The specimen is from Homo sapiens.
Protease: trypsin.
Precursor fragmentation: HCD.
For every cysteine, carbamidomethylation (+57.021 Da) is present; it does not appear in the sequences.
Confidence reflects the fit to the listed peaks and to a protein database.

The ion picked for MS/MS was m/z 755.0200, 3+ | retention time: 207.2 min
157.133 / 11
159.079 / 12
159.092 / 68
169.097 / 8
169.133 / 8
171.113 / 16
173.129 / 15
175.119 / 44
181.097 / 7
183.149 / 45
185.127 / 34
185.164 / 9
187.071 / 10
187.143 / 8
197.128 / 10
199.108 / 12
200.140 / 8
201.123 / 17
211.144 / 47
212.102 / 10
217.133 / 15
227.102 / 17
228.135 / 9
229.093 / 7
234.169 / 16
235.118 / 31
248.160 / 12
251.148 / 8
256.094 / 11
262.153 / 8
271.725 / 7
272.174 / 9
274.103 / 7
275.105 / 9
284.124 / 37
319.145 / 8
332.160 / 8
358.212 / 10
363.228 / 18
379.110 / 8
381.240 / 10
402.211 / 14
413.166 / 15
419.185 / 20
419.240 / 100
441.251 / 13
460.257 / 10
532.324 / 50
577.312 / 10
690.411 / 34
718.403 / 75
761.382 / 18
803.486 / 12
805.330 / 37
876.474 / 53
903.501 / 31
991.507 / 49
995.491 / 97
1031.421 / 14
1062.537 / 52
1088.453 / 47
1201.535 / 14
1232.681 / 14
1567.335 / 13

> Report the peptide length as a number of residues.
A total of 20 residues.

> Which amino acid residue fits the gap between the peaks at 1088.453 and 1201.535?
It works out to 113.082, which fits leucine or isoleucine (L/I) (residue mass 113.084).

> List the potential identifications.
ISYHGSCPQ[+0.9840]GLADSAWIPFR
Conf.: probable, 90%

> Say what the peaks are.
175.119 -> y1, 419.240 -> y3, 532.324 -> y4, 718.403 -> y5, 876.474 -> y7, 991.507 -> y8, 1062.537 -> y9, 201.123 -> b2, 805.330 -> b7, 1031.421 -> b9, 1088.453 -> b10, 1201.535 -> b11, 402.211 -> y3-NH3, 173.129 -> a2, 157.133 -> internal LA-CO, 171.113 -> internal GL, 183.149 -> internal IP-CO, 185.127 -> internal LA, 187.071 -> internal Q[+0.9840]G, 199.108 -> internal PQ[+0.9840]-CO, 211.144 -> internal IP, 227.102 -> internal PQ[+0.9840], 256.094 -> internal ADS-H2O, 274.103 -> internal ADS, 284.124 -> internal PQ[+0.9840]G, 358.212 -> internal IPF, 159.092 -> Imm-W

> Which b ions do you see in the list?
b2, b7, b9, b10 and b11.

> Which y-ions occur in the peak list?
y1, y3, y4, y5, y7, y8 and y9.

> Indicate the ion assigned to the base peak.
The signal at m/z 419.240 is annotated y3: the last 3 residues (PFR), charge 1+.